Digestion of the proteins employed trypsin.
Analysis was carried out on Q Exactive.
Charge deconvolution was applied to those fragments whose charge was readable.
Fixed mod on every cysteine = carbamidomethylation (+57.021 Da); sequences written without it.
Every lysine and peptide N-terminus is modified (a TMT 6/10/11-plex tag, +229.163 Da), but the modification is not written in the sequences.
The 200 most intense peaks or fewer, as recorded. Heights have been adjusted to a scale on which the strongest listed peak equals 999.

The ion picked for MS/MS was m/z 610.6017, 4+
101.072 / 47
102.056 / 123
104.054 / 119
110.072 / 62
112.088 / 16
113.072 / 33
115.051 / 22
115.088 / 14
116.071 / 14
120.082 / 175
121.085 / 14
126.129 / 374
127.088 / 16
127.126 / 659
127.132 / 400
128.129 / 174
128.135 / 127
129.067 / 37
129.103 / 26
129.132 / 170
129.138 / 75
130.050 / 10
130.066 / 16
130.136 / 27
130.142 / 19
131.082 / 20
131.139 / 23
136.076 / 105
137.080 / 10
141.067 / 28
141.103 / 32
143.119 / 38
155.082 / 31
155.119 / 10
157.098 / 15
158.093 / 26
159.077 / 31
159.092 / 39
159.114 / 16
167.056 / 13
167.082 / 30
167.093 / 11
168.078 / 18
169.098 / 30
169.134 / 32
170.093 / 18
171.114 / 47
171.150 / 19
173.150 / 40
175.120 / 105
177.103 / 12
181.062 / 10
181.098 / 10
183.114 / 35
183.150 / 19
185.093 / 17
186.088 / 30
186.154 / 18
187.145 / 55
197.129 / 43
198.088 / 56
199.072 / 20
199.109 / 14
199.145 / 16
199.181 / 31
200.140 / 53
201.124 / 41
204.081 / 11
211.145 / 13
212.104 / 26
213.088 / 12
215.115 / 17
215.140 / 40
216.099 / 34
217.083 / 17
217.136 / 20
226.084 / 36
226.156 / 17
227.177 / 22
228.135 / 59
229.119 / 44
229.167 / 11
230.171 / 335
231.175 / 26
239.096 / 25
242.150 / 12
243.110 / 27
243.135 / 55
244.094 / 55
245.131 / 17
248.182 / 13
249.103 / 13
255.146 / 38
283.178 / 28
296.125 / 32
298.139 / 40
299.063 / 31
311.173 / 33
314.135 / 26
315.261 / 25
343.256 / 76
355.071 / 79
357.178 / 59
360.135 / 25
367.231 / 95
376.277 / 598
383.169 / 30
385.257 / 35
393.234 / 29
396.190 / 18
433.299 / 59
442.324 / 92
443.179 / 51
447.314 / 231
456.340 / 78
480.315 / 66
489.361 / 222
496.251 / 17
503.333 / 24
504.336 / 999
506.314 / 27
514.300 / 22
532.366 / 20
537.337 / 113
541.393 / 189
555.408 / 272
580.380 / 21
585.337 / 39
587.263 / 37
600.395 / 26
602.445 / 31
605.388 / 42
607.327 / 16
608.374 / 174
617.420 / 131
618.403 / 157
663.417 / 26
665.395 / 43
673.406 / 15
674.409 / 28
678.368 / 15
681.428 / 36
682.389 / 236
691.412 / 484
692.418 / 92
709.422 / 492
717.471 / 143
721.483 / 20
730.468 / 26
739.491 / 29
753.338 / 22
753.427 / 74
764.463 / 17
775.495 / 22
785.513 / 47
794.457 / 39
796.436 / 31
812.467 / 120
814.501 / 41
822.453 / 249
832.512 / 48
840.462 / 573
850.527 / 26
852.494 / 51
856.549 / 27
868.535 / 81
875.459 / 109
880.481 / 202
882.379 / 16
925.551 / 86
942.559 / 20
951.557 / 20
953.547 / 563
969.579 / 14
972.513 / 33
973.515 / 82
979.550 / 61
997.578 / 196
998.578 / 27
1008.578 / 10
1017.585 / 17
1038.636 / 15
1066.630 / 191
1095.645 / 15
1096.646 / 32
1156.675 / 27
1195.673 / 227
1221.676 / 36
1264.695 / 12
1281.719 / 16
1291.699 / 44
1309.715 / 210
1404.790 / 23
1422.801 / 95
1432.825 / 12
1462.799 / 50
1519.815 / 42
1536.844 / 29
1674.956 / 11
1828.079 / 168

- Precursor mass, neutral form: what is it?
  Evaluating 4 × (m/z − 1.00728) gives 2438.378 Da.

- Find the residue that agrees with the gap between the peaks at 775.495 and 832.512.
  The peaks are 57.017 apart, matching glycine (G) with residue mass 57.021.

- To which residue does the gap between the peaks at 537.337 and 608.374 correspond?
  The peaks are 71.037 apart, matching alanine (A) with residue mass 71.037.

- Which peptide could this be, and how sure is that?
  HLGATMIIENLGGAGGTIGAK, high

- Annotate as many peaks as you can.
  [(376.277, "y1"), (447.314, "y2"), (504.336, "y3"), (617.420, "y4"), (775.495, "y6"), (832.512, "y7"), (1017.585, "y10"), (367.231, "b1"), (480.315, "b2"), (537.337, "b3"), (608.374, "b4"), (709.422, "b5"), (840.462, "b6"), (953.547, "b7"), (1066.630, "b8"), (1195.673, "b9"), (1309.715, "b10"), (1422.801, "b11"), (1536.844, "b13"), (600.395, "y4-NH3"), (814.501, "y7-H2O"), (942.559, "y9-H2O"), (691.412, "b5-H2O"), (822.453, "b6-H2O"), (1291.699, "b10-H2O"), (1404.790, "b11-H2O"), (1462.799, "b12-NH3"), (1519.815, "b13-NH3"), (580.380, "a4"), (681.428, "a5"), (812.467, "a6"), (925.551, "a7"), (1038.636, "a8"), (1281.719, "a10"), (101.072, "internal-GA-CO"), (115.051, "internal-GG"), (129.067, "internal-GA"), (131.082, "internal-GT-CO"), (141.067, "internal-GT-H2O"), (143.119, "internal-LG-CO"), (159.077, "internal-GT"), (171.114, "internal-LG"), (186.088, "internal-GGA"), (187.145, "internal-TI-CO"), (197.129, "internal-TI-H2O"), (198.088, "internal-GGT-H2O"), (199.181, "internal-II-CO"), (200.140, "internal-NL-CO"), (215.140, "internal-TI"), (216.099, "internal-GGT"), (217.136, "internal-MI-CO"), (226.084, "internal-EN-H2O"), (227.177, "internal-II"), (228.135, "internal-NL"), (242.150, "internal-LGA"), (243.110, "internal-GGAG"), (243.135, "internal-IE"), (244.094, "internal-EN"), (245.131, "internal-MI"), (357.178, "internal-IEN"), (102.056, "immonium E"), (104.054, "immonium M"), (110.072, "immonium H"), (230.171, "tag ion"), (126.129, "reporter ion"), (127.126, "reporter ion"), (127.132, "reporter ion"), (128.129, "reporter ion"), (128.135, "reporter ion"), (129.132, "reporter ion"), (129.138, "reporter ion"), (130.136, "reporter ion"), (130.142, "reporter ion"), (131.139, "reporter ion"), (231.175, "tag ion iso1"), (692.418, "b5-H2O iso1")]

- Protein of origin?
  Probable extra-cytoplasmic solute receptor (H16_A0198, Q0KF71), residues 60 to 80.

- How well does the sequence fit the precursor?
  Calculation gives m/z 610.6003, hence an error of +2.3 ppm.

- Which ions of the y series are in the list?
  y1, y2, y3, y4, y6, y7 and y10.

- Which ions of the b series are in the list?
  b1, b2, b3, b4, b5, b6, b7, b8, b9, b10, b11 and b13.